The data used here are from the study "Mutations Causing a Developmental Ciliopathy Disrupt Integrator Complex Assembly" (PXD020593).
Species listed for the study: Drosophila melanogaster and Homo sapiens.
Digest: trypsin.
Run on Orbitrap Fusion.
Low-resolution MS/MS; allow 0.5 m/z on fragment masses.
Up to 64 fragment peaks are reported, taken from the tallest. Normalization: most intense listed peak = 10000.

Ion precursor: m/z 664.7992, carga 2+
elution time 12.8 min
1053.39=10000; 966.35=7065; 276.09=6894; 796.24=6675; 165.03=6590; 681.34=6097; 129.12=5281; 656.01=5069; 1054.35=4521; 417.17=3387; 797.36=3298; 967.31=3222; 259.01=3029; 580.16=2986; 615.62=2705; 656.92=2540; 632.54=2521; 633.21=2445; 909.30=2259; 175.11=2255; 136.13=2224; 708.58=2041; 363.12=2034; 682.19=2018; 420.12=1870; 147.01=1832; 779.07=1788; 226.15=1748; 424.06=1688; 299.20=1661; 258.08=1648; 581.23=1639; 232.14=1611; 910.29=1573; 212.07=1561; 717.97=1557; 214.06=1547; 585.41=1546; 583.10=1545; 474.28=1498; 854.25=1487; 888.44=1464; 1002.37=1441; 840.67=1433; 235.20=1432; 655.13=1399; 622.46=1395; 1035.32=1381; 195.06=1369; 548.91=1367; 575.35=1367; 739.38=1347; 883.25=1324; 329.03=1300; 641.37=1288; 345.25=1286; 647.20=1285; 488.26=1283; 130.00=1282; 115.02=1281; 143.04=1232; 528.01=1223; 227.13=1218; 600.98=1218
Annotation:
ion	m/z
y1	175.11
y2	232.14
y4	417.17
y5	580.16
y6	681.34
y7	796.24
y8	909.30
y9	966.35
y10	1053.39
b2	276.09
b3	363.12
b4	420.12
y2-18	214.06
b2-18	258.08
b2-17	259.01
precursor-18^2	656.01
imm. Y	136.13
y6 isotope	682.19
y7 isotope	797.36
y8 isotope	910.29
y9 isotope	967.31
y10 isotope	1054.35
Proposed peptides:
- M[Oxidation]QSGIDTYGQGR (confident)
PTMs: oxidation on M1
Calculated monoisotopic mass: 1327.5827 Da
Precursor mass error: +0.9 ppm
Matched intensity: 52%
From protein: Integrator complex subunit 6 (IntS6, Q9W485)
Protein's organism: Drosophila melanogaster